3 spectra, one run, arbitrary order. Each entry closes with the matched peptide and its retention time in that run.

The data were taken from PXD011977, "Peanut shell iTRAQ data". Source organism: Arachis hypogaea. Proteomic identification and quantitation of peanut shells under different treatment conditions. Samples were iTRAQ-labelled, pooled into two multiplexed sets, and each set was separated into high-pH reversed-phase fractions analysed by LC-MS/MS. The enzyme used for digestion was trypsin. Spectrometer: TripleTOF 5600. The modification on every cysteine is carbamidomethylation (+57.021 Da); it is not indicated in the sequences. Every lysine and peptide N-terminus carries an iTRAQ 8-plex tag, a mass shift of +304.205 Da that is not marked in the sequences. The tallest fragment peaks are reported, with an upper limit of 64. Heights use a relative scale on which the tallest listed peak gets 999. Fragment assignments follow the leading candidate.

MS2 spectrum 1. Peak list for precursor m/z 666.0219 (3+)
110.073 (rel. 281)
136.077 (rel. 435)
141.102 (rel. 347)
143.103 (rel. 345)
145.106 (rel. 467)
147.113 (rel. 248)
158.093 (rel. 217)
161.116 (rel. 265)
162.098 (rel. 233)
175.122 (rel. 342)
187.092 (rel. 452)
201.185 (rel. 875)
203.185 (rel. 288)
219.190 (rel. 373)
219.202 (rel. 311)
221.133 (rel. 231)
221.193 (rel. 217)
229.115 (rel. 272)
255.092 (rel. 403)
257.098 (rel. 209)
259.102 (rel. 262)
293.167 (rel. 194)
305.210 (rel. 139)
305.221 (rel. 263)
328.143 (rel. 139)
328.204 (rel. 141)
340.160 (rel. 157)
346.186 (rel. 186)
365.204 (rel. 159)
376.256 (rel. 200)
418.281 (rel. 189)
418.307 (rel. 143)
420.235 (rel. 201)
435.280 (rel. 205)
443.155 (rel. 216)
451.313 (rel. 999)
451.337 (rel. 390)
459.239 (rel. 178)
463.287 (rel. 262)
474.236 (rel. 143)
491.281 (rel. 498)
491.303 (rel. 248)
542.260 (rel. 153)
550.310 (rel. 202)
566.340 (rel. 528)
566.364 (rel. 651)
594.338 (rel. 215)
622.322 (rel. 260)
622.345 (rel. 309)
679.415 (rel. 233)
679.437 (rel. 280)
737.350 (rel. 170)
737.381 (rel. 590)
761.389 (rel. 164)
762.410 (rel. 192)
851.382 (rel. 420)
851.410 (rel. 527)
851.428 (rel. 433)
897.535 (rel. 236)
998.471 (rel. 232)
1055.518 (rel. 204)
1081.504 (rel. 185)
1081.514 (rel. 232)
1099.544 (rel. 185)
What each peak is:
451.313 → y1
566.340 → y2
679.437 → y3
897.535 → y5
622.322 → b2
737.350 → b3
851.410 → b4
998.471 → b5
491.281 → y6-NH3 2+
1081.504 → b6-H2O
594.338 → a2
305.210 → cleaved tag
What it could be:
1. WMN(+0.98)NFTFALDK (confidence 0.85)
2. WMNN(+0.98)FTFALDK (confidence 0.15)
RT: 50.4 min

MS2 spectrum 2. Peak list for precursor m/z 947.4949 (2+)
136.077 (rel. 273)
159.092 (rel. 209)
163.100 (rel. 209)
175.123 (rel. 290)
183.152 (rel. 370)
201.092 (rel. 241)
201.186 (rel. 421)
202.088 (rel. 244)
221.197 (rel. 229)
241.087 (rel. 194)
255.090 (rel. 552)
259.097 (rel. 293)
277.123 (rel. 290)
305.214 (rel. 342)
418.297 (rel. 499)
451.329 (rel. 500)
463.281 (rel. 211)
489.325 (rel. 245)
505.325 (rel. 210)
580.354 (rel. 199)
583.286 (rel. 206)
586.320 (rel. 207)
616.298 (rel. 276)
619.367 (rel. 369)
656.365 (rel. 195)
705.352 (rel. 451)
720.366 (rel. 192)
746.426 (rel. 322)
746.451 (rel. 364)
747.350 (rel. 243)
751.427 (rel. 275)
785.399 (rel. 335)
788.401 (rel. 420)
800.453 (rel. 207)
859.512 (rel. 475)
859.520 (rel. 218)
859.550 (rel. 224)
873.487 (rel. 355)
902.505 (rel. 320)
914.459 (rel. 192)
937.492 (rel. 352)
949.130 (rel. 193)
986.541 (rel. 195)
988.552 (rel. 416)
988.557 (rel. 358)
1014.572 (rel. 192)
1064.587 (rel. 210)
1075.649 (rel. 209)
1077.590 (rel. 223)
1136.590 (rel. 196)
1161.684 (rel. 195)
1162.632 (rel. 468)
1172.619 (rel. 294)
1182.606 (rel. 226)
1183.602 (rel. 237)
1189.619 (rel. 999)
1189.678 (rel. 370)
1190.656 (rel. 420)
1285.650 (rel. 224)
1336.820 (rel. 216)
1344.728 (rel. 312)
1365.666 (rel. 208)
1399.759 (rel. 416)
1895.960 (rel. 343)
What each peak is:
705.352 → y6
418.297 → b1
489.325 → b2
746.426 → b4
859.520 → b5
988.557 → b6
1189.619 → b8
1399.759 → b10
1172.619 → b8-NH3
What it could be:
1. LAEQLQ(+0.98)SNPIFEEA (confidence 0.95)
RT: 52.6 min

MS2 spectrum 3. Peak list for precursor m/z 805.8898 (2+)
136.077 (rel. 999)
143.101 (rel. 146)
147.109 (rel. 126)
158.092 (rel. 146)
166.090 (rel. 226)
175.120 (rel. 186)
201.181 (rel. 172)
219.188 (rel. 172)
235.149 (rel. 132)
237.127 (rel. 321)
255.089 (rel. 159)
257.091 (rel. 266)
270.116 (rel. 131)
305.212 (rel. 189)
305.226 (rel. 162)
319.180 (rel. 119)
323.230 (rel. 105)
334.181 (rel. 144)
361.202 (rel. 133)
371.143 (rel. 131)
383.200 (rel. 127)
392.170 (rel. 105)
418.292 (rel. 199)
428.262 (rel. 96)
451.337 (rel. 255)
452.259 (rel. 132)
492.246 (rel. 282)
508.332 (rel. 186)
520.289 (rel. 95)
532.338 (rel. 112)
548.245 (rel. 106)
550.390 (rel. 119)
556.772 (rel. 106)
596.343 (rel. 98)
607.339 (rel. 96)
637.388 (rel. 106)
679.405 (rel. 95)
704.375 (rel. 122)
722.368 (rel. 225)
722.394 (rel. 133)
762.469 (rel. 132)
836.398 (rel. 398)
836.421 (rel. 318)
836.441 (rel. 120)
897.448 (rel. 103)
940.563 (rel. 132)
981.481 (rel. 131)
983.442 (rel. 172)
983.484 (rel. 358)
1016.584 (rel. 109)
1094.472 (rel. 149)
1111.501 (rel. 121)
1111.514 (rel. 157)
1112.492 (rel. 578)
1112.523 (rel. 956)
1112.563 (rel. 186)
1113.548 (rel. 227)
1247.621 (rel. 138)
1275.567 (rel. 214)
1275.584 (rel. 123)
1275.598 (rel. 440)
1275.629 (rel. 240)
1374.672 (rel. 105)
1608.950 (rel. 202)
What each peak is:
166.090 → y1
237.127 → y2
607.339 → b3
722.368 → b4
836.398 → b5
983.484 → b6
1112.523 → b7
1275.584 → b8
1374.672 → b9
334.181 → int(YVA)
136.077 → Y immonium
305.212 → cleaved tag
What it could be:
1. SQSDNFEYVAF (confidence 0.99)
RT: 35.0 min